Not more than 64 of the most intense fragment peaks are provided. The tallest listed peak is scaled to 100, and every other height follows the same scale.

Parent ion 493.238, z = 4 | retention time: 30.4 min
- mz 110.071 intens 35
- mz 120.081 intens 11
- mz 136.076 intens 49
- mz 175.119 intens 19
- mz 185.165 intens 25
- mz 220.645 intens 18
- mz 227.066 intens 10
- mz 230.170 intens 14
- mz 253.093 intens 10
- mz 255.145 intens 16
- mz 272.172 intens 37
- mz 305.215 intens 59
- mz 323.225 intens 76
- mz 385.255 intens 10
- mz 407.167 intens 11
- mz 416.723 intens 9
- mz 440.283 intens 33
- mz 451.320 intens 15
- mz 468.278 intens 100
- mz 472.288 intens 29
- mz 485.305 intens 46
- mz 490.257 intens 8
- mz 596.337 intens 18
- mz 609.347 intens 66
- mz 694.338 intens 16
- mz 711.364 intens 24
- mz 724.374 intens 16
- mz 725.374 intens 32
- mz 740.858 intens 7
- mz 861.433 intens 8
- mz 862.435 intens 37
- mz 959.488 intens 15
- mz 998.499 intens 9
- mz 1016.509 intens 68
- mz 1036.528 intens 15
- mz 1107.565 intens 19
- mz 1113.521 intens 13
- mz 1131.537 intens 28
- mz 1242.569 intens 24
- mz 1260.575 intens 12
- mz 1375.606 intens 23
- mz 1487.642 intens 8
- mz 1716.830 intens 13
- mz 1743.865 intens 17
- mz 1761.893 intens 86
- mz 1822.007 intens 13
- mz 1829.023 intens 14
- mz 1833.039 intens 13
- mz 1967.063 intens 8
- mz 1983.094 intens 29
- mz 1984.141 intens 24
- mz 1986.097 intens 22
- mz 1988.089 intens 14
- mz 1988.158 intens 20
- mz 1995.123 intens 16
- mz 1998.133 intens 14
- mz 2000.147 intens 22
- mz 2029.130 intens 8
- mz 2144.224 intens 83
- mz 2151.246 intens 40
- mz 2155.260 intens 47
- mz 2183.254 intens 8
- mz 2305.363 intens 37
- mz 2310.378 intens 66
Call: (+304.21)-YQDEDGPHDHSLPR
Confidence: secure
Modifications: a TMTpro tag on the N-terminus | Molecular formula: C78[13C]7H125N23[15N]2O29 | Share of listed intensity explained: 32% | Protein match: Disks large homolog 2 (Dlg2, Q63622) | Residues: 18-31 | Observed mass: 1968.923 Da | Residues whose order the peaks leave open: E4-P7
Ions assigned:
- mz 110.071 intens 35 <H immonium>
- mz 120.081 intens 11 <unknown>
- mz 136.076 intens 49 <Y immonium>
- mz 175.119 intens 19 <y1>
- mz 185.165 intens 25 <unknown>
- mz 220.645 intens 18 <unknown>
- mz 227.066 intens 10 <unknown>
- mz 230.170 intens 14 <unknown>
- mz 253.093 intens 10 <unknown>
- mz 255.145 intens 16 <y2-NH3>
- mz 272.172 intens 37 <y2>
- mz 305.215 intens 59 <whole tag>
- mz 323.225 intens 76 <unknown>
- mz 385.255 intens 10 <y3>
- mz 407.167 intens 11 <DGPH internal>
- mz 416.723 intens 9 <unknown>
- mz 440.283 intens 33 <a1>
- mz 451.320 intens 15 <unknown>
- mz 468.278 intens 100 <b1>
- mz 472.288 intens 29 <y4>
- mz 485.305 intens 46 <unknown>
- mz 490.257 intens 8 <unknown>
- mz 596.337 intens 18 <b2>
- mz 609.347 intens 66 <y5>
- mz 694.338 intens 16 <b3-NH3>
- mz 711.364 intens 24 <b3>
- mz 724.374 intens 16 <y6>
- mz 725.374 intens 32 <unknown>
- mz 740.858 intens 7 <unknown>
- mz 861.433 intens 8 <y7>
- mz 862.435 intens 37 <unknown>
- mz 959.488 intens 15 <unknown>
- mz 998.499 intens 9 <unknown>
- mz 1016.509 intens 68 <unknown>
- mz 1036.528 intens 15 <unknown>
- mz 1107.565 intens 19 <unknown>
- mz 1113.521 intens 13 <unknown>
- mz 1131.537 intens 28 <unknown>
- mz 1242.569 intens 24 <unknown>
- mz 1260.575 intens 12 <unknown>
- mz 1375.606 intens 23 <unknown>
- mz 1487.642 intens 8 <unknown>
- mz 1716.830 intens 13 <unknown>
- mz 1743.865 intens 17 <unknown>
- mz 1761.893 intens 86 <unknown>
- mz 1822.007 intens 13 <unknown>
- mz 1829.023 intens 14 <unknown>
- mz 1833.039 intens 13 <unknown>
- mz 1967.063 intens 8 <unknown>
- mz 1983.094 intens 29 <unknown>
- mz 1984.141 intens 24 <unknown>
- mz 1986.097 intens 22 <unknown>
- mz 1988.089 intens 14 <unknown>
- mz 1988.158 intens 20 <unknown>
- mz 1995.123 intens 16 <unknown>
- mz 1998.133 intens 14 <unknown>
- mz 2000.147 intens 22 <unknown>
- mz 2029.130 intens 8 <unknown>
- mz 2144.224 intens 83 <unknown>
- mz 2151.246 intens 40 <unknown>
- mz 2155.260 intens 47 <unknown>
- mz 2183.254 intens 8 <unknown>
- mz 2305.363 intens 37 <unknown>
- mz 2310.378 intens 66 <unknown>

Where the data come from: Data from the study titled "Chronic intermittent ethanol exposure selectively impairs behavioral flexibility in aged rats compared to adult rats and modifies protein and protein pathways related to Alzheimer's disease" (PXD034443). Biological source: Rattus norvegicus. Sample conditions: material: hippocampus; time: young adult (8 weeks old at start); tmt mix: ethanol gavage and water gavage rats; fraction: 4. Proteins were cut into peptides with trypsin. Source instrument: Q Exactive HF.